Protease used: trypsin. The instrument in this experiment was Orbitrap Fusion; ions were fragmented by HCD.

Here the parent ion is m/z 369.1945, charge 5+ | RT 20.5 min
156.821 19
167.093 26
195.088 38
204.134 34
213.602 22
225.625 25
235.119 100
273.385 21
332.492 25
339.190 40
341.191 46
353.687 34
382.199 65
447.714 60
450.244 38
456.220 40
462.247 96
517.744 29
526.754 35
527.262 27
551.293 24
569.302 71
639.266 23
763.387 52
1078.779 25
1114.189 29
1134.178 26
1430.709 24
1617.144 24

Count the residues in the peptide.
It contains 17 residues.

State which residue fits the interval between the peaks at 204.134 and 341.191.
gap=137.057; residue=histidine (H); residue mass=137.059

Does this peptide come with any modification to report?
The answer is no.

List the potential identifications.
SKPHLNIGTMGHIDHGK (confident)

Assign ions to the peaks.
int GH-CO: 167.093
int GH: 195.088
y2: 204.134
b4²⁺: 225.625
int PH: 235.119
y9³⁺: 332.492
b6²⁺: 339.190
y3: 341.191
y6²⁺: 353.687
y7²⁺: 382.199
y8²⁺: 447.714
b4: 450.244
y4: 456.220
int PHLN: 462.247
y10-H2O²⁺: 517.744
y10²⁺: 526.754
y5-H2O: 551.293
y5: 569.302
y7: 763.387

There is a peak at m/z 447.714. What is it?
m/z 447.714 is identified as y8²⁺, representing the last 8 residues (MGHIDHGK), charge 2+.